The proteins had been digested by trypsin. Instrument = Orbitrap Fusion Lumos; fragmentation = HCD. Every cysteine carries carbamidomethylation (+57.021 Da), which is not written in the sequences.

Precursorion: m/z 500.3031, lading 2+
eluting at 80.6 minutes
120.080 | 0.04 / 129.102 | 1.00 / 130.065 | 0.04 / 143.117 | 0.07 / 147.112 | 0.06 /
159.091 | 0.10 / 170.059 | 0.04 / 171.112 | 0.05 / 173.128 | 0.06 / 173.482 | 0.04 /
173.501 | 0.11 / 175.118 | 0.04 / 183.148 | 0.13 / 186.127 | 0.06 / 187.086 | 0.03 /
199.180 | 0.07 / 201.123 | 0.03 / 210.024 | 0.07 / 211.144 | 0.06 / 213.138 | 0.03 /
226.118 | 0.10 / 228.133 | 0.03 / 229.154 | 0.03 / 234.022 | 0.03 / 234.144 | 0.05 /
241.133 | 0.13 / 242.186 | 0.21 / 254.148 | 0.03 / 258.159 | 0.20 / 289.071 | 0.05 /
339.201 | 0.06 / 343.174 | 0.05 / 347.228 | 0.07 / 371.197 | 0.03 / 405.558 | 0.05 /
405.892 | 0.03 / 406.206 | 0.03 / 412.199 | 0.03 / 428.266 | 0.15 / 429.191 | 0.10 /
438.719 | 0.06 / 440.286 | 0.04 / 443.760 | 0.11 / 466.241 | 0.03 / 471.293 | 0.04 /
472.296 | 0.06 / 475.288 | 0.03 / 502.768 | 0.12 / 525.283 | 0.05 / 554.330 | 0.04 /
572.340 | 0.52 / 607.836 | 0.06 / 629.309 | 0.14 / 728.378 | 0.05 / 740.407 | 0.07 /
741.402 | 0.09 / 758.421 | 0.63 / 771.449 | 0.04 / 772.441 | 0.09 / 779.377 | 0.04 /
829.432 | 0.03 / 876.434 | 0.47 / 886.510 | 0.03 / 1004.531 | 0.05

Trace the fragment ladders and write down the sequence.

The precursor ion (m/z 500.3031, charge 2+) has a neutral mass of 998.592 Da.

y series read C-terminus first; origin at water plus a proton (19.018):
y1 147.112: +128.094 = K
y2 234.144: +87.032 = S
y3 347.228: +113.084 = L/I
y4 475.288: +128.060 = Q
y5 572.340: +97.052 = P
y6 758.421: +186.081 = W
y7 886.510: +128.089 = K
MH+ exceeds the last y ion by 113.09, corresponding to L/I

b ladder, starting at 1.007 for a proton, read from the N-terminus:
b2 242.186: +241.179 = a gap that fits K + L/I (order open)
b3 428.266: +186.080 = W

The matched sequence, LKWPQLSK, has a theoretical mass of 998.591 Da. Caveat: nothing in these steps tells L from I.

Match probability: 99%
Explained peaks:
* 129.102 = y1-H2O
* 147.112 = y1
* 159.091 = immonium W
* 234.144 = y2
* 242.186 = b2
* 339.201 = internal PQL
* 347.228 = y3
* 371.197 = y6-NH3 2+
* 412.199 = internal WPQ
* 428.266 = b3
* 443.760 = y7 2+
* 475.288 = y4
* 525.283 = internal WPQL
* 554.330 = y5-H2O
* 572.340 = y5
* 740.407 = y6-H2O
* 741.402 = y6-NH3
* 758.421 = y6
* 886.510 = y7